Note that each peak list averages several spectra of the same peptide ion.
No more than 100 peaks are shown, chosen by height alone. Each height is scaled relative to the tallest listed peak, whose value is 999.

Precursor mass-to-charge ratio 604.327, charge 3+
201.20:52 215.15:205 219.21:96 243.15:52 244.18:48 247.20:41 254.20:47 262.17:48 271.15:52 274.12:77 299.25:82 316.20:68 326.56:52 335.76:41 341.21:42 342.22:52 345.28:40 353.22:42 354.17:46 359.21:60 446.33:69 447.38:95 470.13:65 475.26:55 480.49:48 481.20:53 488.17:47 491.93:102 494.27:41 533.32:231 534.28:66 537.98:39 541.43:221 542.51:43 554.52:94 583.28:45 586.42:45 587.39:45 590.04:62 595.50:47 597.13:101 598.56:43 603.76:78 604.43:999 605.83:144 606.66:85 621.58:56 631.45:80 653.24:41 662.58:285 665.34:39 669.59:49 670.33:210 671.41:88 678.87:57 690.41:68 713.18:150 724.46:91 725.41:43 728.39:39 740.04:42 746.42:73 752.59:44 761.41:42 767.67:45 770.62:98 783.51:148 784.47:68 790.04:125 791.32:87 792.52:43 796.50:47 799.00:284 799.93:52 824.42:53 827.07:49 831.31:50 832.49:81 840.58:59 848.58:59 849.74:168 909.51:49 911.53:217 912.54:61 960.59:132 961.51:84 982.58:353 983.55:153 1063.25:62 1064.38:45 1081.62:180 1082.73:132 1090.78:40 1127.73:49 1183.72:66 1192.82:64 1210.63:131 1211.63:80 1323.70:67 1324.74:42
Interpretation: LTGN[+0.9840]TLEVAQLHSTLGR (99%)
PTMs: deamidation on N4
Elemental formula: C77H131N23O27
Theoretical neutral mass: 1809.9585 Da
Share of listed intensity explained: 44%
Cleavages seen: 14 of 16
Source protein: Hydrogenase-2 large chain (hybC, P0ACE0)
Stretches of unproven order: L15-R17
Marked peaks: 345.28 y3 +LGR | 446.33 y4 +T | 533.32 y5 +S | 670.33 y6 +H | 783.51 y7 +L | 911.53 y8 +Q | 982.58 y9 +A | 491.93 y9++ | 1081.62 y10 +V | 541.43 y10++ | 1210.63 y11 +E | 1323.70 y12 +L | 662.58 y12++ | 713.18 y13++ +T | 770.62 y14++ +N[+0.9840] | 799.00 y15++ +G | 849.74 y16++ +T | 215.15 b2 +LT | 488.17 b5 +GN[+0.9840]T | 254.20 b3-H2O | 583.28 b6-H2O | 359.21 a4 | 598.56 p-H2O+++ | 534.28 y5 M+1 | 671.41 y6 M+1 | 784.47 y7 M+1 | 912.54 y8 M+1 | 983.55 y9 M+1 | 1082.73 y10 M+1 | 1211.63 y11 M+1 | 1324.74 y12 M+1

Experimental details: Taxonomy: Escherichia coli. Fragmentation mode: HCD. Fragments were measured at unit resolution, so match them within 0.5 m/z.